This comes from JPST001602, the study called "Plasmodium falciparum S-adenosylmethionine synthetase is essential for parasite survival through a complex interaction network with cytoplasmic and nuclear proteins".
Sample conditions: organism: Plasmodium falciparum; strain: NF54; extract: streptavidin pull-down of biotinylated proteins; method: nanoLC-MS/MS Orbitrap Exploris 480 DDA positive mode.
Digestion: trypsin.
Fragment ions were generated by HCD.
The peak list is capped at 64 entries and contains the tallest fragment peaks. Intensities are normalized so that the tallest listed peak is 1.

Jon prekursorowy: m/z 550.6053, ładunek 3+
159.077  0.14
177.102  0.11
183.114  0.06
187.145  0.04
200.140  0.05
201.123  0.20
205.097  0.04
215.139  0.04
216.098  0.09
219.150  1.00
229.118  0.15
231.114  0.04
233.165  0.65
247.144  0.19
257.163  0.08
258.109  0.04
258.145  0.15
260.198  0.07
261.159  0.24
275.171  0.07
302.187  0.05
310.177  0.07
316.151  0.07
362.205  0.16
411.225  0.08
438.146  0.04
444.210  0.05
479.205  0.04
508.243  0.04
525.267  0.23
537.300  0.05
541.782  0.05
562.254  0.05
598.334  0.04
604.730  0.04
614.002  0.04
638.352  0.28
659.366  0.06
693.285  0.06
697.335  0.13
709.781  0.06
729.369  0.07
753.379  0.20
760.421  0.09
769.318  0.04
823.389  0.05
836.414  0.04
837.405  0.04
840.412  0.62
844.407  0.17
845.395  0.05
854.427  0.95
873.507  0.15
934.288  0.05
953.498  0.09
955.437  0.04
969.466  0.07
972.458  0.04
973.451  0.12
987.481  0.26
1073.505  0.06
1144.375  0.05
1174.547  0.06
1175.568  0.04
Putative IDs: {"SAGFLTTDQMNSHIK": "90%"}
Formula: C70H112N20O24S
Monoisotopic mass: 1648.7879 Da
Error: +3.7 ppm
Explained intensity: 14%
Bonds covered: 8 of 14
Precursor neutral mass: 1648.794 Da
Stretches of unproven order: S1-A2, F4-L5, D8-Q9, N11-H13, I14-K15
Fragment annotation: b2 (159.077), b3 (216.098), y2 (260.198), y5 (598.334), y6 (729.369), y7-NH3 (840.412), y8-NH3 (955.437), y8 (972.458), y9 (1073.505), y10 (1174.547)